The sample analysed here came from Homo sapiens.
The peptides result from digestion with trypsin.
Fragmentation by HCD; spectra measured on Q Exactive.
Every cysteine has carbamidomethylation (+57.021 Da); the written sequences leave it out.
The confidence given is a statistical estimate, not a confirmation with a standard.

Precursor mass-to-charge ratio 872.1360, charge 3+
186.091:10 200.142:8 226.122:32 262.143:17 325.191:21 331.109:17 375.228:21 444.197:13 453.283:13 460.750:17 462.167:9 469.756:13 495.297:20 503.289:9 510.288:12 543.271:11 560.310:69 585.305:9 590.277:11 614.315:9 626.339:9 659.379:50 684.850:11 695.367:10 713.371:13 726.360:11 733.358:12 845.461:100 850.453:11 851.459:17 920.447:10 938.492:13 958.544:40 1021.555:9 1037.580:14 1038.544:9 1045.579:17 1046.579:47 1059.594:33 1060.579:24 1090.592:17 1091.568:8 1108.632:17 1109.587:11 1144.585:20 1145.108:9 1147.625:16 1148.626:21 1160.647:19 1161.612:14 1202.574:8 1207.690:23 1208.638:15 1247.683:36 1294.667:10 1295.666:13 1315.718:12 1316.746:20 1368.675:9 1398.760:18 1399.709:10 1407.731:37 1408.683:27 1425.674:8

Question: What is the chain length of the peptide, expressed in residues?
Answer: 24 residues.

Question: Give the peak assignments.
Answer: 262.143: y2 | 375.228: y3 | 503.289: y4 | 560.310: y5 | 659.379: y6 | 845.461: y7 | 958.544: y8 | 1059.594: y9 | 1160.647: y10 | 1247.683: y11 | 495.297: b5 | 1207.690: b12 | 1090.592: b11-18 | 186.091: internal GQ | 226.122: internal PQ | 325.191: internal PQV

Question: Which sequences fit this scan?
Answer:
1) GLPQVKPETASVCSTTLWVGQLDK: near certain, 99%

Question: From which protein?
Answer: SR-related and CTD-associated factor 4 (SCAF4, O95104), residues 494 to 517.

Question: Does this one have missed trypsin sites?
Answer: No site was missed.

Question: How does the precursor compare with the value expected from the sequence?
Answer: The error is +14.9 ppm relative to the theoretical m/z of 872.1230.

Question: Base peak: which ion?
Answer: That peak, m/z 845.461, is y7: the last 7 residues (WVGQLDK), charge 1+.